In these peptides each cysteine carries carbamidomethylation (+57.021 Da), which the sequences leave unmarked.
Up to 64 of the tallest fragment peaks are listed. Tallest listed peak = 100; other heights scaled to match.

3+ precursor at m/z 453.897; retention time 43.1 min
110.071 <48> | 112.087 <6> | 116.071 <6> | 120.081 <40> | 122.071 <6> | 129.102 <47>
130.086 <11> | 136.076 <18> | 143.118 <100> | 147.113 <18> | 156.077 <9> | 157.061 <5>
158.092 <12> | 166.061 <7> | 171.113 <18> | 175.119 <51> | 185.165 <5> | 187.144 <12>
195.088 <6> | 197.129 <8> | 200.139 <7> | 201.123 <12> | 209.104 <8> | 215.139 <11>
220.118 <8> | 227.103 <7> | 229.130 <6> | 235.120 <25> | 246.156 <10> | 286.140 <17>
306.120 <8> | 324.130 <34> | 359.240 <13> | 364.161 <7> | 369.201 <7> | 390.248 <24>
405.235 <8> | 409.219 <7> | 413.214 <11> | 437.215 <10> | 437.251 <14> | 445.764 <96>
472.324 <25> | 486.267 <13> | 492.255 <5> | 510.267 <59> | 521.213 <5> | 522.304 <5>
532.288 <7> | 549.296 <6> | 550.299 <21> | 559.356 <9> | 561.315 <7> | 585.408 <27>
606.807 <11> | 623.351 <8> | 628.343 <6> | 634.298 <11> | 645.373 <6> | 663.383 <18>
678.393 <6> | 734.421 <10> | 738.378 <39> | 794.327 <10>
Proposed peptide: FDDRVTSGLGHR
Confidence in the match: 0.90
Chemical formula: C57H90N20O19
Matched intensity: 16%
Fragment annotation:
175.119  y1
369.201  y3
549.296  y10²⁺
606.807  y11²⁺
158.092  y1-NH3
110.071  immonium H
112.087  immonium R-NH3
120.081  immonium F

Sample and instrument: Enzymatic digestion was performed using trypsin. Setup: Orbitrap Exploris 480, HCD.